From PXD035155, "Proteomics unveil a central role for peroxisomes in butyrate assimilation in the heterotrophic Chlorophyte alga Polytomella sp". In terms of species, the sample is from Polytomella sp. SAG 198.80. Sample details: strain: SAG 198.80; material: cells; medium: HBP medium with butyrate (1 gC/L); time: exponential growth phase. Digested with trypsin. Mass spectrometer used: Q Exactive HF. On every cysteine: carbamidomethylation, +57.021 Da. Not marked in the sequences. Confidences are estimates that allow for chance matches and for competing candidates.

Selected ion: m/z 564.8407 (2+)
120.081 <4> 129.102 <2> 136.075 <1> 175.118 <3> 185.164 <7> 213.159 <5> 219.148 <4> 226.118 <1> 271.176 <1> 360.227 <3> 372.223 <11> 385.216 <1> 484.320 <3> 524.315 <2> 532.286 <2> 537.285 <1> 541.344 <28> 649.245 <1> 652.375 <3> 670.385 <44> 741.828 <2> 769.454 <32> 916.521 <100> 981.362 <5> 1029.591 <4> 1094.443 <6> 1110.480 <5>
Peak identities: {"Imm-F": 120.081, "y1": 175.118, "a2": 185.164, "b2": 213.159, "y5 2+": 271.176, "b3": 360.227, "y4": 484.320, "y5-NH3": 524.315, "y5": 541.344, "y6-H2O": 652.375, "y6": 670.385, "y7": 769.454, "y8": 916.521}
Matches:
1) VIFVEGPVIR [secure, 99%]
Mods: none
Theoretical neutral mass: 1127.6703 Da
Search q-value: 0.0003
Source protein: HotDog ACOT-type domain-containing protein (PPAR00522_LOCUS14654, A0A7S0V8N1)
Neutral mass: 1127.667 Da